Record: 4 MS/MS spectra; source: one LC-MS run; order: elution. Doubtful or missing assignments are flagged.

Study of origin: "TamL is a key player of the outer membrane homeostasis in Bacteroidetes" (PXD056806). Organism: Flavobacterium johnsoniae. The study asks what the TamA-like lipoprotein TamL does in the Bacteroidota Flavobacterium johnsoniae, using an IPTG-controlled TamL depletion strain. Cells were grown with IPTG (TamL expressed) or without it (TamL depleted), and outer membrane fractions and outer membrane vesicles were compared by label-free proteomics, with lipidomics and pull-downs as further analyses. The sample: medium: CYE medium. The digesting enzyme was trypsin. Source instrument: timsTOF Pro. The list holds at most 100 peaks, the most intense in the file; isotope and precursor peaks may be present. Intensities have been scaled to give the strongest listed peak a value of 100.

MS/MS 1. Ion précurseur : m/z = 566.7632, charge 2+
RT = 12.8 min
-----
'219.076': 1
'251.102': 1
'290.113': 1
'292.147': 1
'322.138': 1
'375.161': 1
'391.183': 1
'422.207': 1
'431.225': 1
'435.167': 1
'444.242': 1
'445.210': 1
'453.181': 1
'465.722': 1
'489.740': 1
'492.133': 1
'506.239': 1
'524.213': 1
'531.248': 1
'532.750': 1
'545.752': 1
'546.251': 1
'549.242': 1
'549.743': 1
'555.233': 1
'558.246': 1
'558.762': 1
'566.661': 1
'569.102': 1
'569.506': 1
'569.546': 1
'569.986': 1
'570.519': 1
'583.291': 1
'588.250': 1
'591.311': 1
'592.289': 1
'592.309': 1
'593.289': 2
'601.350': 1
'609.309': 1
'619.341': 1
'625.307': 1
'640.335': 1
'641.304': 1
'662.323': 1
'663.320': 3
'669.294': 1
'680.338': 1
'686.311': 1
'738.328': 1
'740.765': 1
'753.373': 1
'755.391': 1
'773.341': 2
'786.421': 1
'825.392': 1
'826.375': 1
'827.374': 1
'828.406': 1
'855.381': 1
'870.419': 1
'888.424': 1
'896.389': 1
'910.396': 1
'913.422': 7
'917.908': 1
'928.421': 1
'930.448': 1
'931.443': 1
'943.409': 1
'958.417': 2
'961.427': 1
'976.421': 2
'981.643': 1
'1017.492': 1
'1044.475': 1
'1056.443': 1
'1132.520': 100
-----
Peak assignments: 290.113 -> b3; 422.207 -> y6²⁺; 435.167 -> b4-H2O; 453.181 -> b4; 465.722 -> y7²⁺; 524.213 -> b5; 531.248 -> y8²⁺; 558.246 -> parent-NH3²⁺; 591.311 -> y4-H2O; 592.289 -> y4-NH3; 592.309 -> y4-H2O M+1; 609.309 -> y4; 663.320 -> y5-NH3; 680.338 -> y5; 825.392 -> y6-H2O; 826.375 -> y6-NH3; 913.422 -> y7-NH3; 930.448 -> y7; 931.443 -> y7 M+1; 958.417 -> b8; 1044.475 -> y8-NH3; 1132.520 -> parent
Proposed sequence: AMSYAYRDR
Reliability: uncertain, 60%
Alternative assignments: none close

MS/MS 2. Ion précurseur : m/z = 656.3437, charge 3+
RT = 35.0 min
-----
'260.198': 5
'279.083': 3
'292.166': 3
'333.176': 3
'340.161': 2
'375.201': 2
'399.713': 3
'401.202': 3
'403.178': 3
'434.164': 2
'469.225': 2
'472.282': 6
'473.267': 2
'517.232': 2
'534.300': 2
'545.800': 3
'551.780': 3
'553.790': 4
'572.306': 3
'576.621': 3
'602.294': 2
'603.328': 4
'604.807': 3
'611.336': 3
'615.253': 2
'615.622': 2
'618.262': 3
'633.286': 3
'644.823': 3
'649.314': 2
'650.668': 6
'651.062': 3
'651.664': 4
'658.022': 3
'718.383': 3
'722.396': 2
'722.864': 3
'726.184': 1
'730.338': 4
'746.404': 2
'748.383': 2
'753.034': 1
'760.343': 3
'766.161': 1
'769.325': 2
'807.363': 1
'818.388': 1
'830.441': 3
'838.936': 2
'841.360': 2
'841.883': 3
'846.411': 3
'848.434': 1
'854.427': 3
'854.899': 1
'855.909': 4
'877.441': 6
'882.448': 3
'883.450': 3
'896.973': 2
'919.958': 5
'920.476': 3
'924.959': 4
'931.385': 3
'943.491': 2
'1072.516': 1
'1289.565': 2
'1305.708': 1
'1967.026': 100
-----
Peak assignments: 260.198 -> y2; 292.166 -> b2; 375.201 -> b6²⁺; 472.282 -> y4; 534.300 -> b4; 545.800 -> b9²⁺; 551.780 -> y9-NH3²⁺; 644.823 -> y11-NH3²⁺; 650.668 -> parent-NH3³⁺; 748.383 -> b12²⁺; 830.441 -> b7-H2O; 854.427 -> b14²⁺; 877.441 -> y7; 919.958 -> y15²⁺; 1305.708 -> y11; 1967.026 -> parent
Proposed sequence: KYELQSVKNNQYPDLK
Reliability: probable, 90%
Alternative assignments: none close
Molecular formula: C88H139N23O28
Source protein: Outer membrane protein TolC (SAMN05444388_102476, A0A1M5JCZ8)
Taxon: Flavobacterium johnsoniae

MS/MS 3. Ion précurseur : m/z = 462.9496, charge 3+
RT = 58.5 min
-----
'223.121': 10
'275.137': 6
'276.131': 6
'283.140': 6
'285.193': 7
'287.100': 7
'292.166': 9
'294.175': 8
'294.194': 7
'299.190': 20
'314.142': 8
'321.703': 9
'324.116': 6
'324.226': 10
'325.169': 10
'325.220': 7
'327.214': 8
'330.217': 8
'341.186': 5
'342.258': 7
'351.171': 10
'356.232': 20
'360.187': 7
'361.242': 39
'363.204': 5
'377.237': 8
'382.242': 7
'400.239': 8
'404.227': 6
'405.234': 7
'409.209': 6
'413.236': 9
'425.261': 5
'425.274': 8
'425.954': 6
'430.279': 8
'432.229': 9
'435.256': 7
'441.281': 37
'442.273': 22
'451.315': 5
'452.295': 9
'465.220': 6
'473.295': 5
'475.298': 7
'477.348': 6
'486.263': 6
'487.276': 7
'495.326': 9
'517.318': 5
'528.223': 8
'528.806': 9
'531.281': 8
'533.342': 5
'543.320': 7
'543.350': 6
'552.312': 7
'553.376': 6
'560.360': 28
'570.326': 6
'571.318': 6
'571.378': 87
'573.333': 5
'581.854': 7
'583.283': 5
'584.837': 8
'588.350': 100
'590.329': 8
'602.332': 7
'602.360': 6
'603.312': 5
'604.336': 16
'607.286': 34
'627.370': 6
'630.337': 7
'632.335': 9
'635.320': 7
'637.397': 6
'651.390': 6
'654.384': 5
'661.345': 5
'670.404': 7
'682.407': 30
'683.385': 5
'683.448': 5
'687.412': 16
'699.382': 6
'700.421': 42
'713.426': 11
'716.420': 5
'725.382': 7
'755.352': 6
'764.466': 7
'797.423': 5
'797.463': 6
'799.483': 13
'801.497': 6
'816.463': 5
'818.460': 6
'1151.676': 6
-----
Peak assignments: 324.226 -> int. PLI; 361.242 -> y3; 404.227 -> int. KQF; 425.274 -> int. PLIT; 441.281 -> b4; 528.806 -> y9-H2O²⁺; 553.376 -> y5-H2O; 570.326 -> b5-H2O; 571.318 -> b5-NH3; 571.378 -> y5; 588.350 -> b5; 670.404 -> b6-NH3; 682.407 -> y6-H2O; 683.385 -> y6-NH3; 687.412 -> b6; 700.421 -> y6; 799.483 -> y7; 816.463 -> b7
Proposed sequence: ALKQFVEPLITK
Reliability: probable, 90%
Alternative assignments: none close
Molecular formula: C66H111N15O17
Source protein: Large ribosomal subunit protein bL17 (rplQ, A5FN14)
Taxon: Flavobacterium johnsoniae

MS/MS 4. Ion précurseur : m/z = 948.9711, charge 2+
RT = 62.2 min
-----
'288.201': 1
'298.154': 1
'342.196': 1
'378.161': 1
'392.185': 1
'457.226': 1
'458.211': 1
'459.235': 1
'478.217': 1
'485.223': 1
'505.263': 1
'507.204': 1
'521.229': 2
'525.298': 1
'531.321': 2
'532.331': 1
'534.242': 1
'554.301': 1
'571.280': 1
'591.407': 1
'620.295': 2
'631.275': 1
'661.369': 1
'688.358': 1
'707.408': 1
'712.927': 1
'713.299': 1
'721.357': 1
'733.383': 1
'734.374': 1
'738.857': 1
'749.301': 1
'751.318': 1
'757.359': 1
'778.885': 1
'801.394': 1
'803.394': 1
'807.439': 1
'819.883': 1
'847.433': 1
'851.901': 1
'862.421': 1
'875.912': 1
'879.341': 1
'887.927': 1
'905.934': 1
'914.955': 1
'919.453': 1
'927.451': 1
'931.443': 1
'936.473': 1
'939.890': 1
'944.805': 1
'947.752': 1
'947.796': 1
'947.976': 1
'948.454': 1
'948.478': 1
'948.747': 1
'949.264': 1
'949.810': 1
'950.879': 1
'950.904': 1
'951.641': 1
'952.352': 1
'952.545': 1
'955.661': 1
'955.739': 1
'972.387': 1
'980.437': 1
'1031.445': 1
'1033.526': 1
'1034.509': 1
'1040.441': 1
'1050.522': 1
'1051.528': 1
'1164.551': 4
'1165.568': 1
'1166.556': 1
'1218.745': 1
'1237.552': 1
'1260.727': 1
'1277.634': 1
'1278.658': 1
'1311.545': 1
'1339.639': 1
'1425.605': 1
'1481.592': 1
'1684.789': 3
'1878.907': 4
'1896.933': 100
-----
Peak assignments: 342.196 -> b3; 457.226 -> b4; 531.321 -> y4; 620.295 -> b5; 733.383 -> b6; 807.439 -> y6; 875.912 -> b14²⁺; 919.453 -> y7-NH3; 936.473 -> y7; 1050.522 -> y8; 1051.528 -> y8 M+1; 1164.551 -> y9; 1237.552 -> b10; 1277.634 -> y10; 1684.789 -> y13; 1896.933 -> parent
Proposed sequence: IVEDYLNNEFEDRLK
Reliability: probable, 90%
Alternative assignments: none close
Molecular formula: C84H129N21O29